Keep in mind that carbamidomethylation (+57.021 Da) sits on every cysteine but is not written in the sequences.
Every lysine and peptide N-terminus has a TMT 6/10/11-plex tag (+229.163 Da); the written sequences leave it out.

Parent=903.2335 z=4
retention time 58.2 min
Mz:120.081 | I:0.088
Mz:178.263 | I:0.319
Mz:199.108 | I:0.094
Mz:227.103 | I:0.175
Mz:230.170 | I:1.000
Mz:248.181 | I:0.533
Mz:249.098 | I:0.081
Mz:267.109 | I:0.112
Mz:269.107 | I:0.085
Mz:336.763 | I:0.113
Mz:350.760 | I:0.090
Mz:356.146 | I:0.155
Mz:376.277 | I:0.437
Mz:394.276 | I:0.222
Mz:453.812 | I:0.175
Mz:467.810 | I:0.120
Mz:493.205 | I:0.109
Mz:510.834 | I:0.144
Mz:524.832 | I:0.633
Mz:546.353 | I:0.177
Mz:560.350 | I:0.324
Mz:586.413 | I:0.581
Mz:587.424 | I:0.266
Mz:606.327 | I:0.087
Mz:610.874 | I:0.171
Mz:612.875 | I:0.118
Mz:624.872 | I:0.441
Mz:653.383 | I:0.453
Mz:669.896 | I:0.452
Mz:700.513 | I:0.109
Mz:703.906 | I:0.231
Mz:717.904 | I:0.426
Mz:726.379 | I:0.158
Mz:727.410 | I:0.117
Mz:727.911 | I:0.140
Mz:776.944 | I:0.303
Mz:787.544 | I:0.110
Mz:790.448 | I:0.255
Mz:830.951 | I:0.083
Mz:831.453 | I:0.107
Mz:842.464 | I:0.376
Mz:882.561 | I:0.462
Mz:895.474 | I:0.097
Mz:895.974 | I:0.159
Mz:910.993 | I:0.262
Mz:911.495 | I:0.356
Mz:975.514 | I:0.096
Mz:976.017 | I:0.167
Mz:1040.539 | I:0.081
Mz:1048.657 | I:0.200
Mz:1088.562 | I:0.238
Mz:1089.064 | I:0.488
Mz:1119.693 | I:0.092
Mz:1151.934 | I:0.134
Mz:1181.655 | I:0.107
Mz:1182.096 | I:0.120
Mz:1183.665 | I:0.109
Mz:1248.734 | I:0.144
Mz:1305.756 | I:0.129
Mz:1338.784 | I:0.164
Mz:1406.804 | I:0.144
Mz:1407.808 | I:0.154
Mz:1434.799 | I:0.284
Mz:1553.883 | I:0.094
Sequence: KLSFNAEGEPEEHMVDNWRPAQPLK
Est. probability: 0.99
Calculated monoisotopic mass: 3608.9018 Da; Precursor error: +0.9 ppm; Share of listed intensity explained: 79%; Cleavages seen: 19 of 24; Measured neutral mass: 3608.905 Da
Matched peaks: F immonium = 120.08, int EP-28 = 199.11, int EP = 227.10, tag ion = 230.17, int EH-18 = 249.10, int EH = 267.11, int HM = 269.11, b2^2 = 350.76, int EPE = 356.15, y1 = 376.28, b3^2 = 394.28, b4^2 = 467.81, int PEEH = 493.21, b5^2 = 524.83, b6^2 = 560.35, y3 = 586.41, b1 = 587.42, y8^2 = 612.88, b7^2 = 624.87, b8^2 = 653.38, y9^2 = 669.90, b2 = 700.51, b9^2 = 717.90, y10^2 = 727.41, y10^2 iso1 = 727.91, y11^2 = 776.94, b3 = 787.54, b11^2 = 830.95, b11^2 iso1 = 831.45, y12^2 = 842.46, y6 = 882.56, b12^2 = 895.47, b12^2 iso1 = 895.97, y13^2 = 910.99, y13^2 iso1 = 911.50, y14^2 = 975.51, y14^2 iso1 = 976.02, b5 = 1048.66, y16^2 = 1088.56, y16^2 iso1 = 1089.06, b6 = 1119.69, b7 = 1248.73, b8 = 1305.76, y9 = 1338.78, a9 = 1406.80, a9 iso1 = 1407.81, b9 = 1434.80

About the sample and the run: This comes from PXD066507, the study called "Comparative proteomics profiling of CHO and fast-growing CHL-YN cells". Species: Cricetulus griseus. Sample conditions: tmt channels: CHO-K1-IgG cells, CHL-YN-IgG cells, lung tissue (triplicates); fraction: 12. Protein digestion was performed with trypsin. Fragmentation was carried out by HCD, with Orbitrap Fusion Lumos as the instrument.